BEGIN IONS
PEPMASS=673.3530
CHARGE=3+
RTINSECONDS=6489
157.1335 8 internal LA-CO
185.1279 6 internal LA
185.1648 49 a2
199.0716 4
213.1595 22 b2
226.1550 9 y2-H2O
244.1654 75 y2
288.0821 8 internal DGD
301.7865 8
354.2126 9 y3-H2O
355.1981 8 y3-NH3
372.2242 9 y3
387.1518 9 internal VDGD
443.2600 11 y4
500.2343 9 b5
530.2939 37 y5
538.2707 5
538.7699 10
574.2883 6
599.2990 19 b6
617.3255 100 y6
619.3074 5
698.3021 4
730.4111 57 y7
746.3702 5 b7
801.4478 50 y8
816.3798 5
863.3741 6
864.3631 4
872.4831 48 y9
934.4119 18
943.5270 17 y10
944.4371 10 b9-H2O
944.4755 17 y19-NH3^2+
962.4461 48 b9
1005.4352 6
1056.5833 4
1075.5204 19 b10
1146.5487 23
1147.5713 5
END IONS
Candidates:
1. IVDGDVFSELAAALSSAQPK, near certain
PTMs: none
Elemental formula: C89H144N22O31
Theoretical neutral mass: 2017.0368 Da
Mass error: +0.2 ppm
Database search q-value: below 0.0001
Protein's organism: Sordaria macrospora
Neutral mass: 2017.037 Da
Order not fixed by the main ion series: I1-V2, D3-D5, S8-E9, P19-K20

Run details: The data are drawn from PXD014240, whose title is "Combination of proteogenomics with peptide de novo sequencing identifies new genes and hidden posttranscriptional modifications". The sample originates from Sordaria macrospora. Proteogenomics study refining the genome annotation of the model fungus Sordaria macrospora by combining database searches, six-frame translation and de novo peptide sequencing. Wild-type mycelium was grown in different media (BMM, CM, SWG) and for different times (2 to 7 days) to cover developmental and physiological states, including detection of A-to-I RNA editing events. Sample conditions: strain: R19027 (wild type); genotype: wild type; genome: PRJNA391581; material: mycelium; time: 7 days; medium: BMM liquid medium; method: trypsin digestion, pH 8. Digestion was done with trypsin.